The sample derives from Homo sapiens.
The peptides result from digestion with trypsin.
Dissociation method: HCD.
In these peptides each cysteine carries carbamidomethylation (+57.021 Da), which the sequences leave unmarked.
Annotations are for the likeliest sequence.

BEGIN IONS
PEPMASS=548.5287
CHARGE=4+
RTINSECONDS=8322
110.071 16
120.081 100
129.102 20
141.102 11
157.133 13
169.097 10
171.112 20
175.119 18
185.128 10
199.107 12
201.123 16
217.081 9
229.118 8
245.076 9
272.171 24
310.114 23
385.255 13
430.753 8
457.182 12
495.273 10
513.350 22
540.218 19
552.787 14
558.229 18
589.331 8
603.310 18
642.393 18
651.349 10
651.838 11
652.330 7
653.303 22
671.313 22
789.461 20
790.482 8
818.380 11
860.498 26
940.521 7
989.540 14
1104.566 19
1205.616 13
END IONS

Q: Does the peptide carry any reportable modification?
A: Yes (deamidation on N11).

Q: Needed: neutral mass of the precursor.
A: The neutral mass is 2190.086 Da, from (m/z − 1.00728) × 4.

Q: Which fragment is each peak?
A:
mz,ion
175.12,y1 +R
272.17,y2 +P
385.26,y3 +L
513.35,y4 +K
642.39,y5 +E
789.46,y6 +F
860.50,y7 +A
430.75,y7 2+
989.54,y8 +E
495.27,y8 2+
1104.57,y9 +N(deam)
552.79,y9 2+
1205.62,y10 +T
603.31,y10 2+
651.84,y11 2+ +P
310.11,b3 +DGH
457.18,b4 +F
558.23,b5 +T
671.31,b6 +L
818.38,b7 +F
540.22,b5-H2O
653.30,b6-H2O
141.10,internal AP-CO
169.10,internal AP
171.11,internal PT-CO
199.11,internal PT
217.08,internal TN(deam)
245.08,internal N(deam)E
110.07,imm(H)
120.08,imm(F)

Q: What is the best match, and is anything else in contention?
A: DGHFTLFAPTN(deam)EAFEKLPR (99%)

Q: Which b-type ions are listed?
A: b3, b4, b5, b6 and b7.

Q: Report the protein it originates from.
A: Periostin (POSTN, Q15063), residues 266 to 284.

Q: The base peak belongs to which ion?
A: The peak at m/z 120.081 belongs to imm(F), i.e. the immonium ion of phenylalanine.